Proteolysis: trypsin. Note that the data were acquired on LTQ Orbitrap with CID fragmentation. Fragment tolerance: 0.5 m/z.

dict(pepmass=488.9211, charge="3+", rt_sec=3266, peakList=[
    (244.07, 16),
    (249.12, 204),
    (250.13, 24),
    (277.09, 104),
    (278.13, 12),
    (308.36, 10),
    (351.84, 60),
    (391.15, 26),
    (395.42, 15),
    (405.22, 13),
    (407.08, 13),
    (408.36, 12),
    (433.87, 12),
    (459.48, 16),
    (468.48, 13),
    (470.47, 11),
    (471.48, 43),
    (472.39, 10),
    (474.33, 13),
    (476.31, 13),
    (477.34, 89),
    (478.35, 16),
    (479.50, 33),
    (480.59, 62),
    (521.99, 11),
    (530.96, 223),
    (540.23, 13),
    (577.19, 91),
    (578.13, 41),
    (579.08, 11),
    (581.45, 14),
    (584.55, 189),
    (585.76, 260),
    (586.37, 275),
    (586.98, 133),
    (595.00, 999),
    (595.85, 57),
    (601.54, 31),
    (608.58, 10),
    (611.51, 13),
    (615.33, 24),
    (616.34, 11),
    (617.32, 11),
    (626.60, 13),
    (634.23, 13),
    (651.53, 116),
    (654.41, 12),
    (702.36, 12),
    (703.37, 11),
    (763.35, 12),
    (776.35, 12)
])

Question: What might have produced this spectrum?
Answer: YLQTQESGWKPK
Posterior probability: 99%

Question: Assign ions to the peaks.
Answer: y5 = 615.33; y6(2+) = 351.84; y8(2+) = 480.59; y9(2+) = 530.96; y10(2+) = 595.00; y11(2+) = 651.53; b2 = 277.09; y10-18(2+) = 585.76; a2 = 249.12; y5 M+1 = 616.34